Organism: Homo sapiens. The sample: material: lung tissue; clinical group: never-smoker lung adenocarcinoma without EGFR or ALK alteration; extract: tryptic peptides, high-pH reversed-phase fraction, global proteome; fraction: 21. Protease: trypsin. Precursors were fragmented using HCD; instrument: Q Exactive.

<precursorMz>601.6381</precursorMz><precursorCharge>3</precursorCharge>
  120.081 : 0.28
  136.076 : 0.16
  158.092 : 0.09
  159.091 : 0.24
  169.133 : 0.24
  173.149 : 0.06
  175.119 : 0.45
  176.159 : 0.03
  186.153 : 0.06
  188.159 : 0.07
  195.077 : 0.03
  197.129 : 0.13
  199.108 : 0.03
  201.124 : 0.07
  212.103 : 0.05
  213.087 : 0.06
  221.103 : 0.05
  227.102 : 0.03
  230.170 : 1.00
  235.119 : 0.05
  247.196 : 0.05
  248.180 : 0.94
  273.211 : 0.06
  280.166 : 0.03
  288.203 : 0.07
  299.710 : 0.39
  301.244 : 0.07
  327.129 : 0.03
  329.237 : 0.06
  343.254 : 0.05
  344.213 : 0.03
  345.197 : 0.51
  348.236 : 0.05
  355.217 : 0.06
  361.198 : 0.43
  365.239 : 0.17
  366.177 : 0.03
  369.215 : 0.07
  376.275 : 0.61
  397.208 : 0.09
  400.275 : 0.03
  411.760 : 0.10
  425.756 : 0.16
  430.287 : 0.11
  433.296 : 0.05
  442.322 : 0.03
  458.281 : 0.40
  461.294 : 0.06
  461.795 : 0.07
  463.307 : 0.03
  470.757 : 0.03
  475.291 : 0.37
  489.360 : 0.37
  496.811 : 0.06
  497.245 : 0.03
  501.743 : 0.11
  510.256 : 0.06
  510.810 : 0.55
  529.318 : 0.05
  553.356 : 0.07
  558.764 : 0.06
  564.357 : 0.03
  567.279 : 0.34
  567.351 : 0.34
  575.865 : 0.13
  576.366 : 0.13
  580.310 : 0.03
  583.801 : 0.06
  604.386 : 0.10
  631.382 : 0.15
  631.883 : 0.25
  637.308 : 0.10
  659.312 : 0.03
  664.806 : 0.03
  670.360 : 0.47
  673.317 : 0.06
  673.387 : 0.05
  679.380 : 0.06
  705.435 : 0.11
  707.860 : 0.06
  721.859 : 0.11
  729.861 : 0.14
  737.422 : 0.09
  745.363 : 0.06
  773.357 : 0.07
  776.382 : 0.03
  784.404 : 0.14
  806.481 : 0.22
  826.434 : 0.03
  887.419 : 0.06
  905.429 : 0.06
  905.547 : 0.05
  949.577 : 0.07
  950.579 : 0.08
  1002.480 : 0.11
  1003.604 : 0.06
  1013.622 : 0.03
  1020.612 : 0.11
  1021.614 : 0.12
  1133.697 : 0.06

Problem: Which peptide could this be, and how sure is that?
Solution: (+229.16)-DLPDNPERFEWR
Probability correct: 99%
Alternatives: none

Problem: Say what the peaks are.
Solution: 175.119 = y1, 361.198 = y2, 637.308 = y4, 397.208 = y5++, 510.256 = y7++, 567.279 = y8++, 673.317 = y10++, 729.861 = y11++, 345.197 = b1, 458.281 = b2, 670.360 = b4, 784.404 = b5, 583.801 = b8++, 721.859 = b10++, 158.092 = y1-NH3, 776.382 = y5-NH3, 905.429 = y6-NH3, 1002.480 = y7-NH3, 501.743 = y7-NH3++, 558.764 = y8-NH3++, 664.806 = y10-NH3++, 430.287 = a2, 327.129 = internal-PDN, 497.245 = internal-NPER, 659.312 = internal-PERFE, 120.081 = imm F, 159.091 = imm W, 230.170 = intact tag

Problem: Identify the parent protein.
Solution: Butyrophilin subfamily 3 member A3 (BTN3A3, O00478), residues 370 to 381.

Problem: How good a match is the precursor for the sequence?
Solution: -1.4 ppm, based on a calculated m/z of 601.6390.

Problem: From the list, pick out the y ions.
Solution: y1, y2, y4, y5, y7, y8, y10 and y11.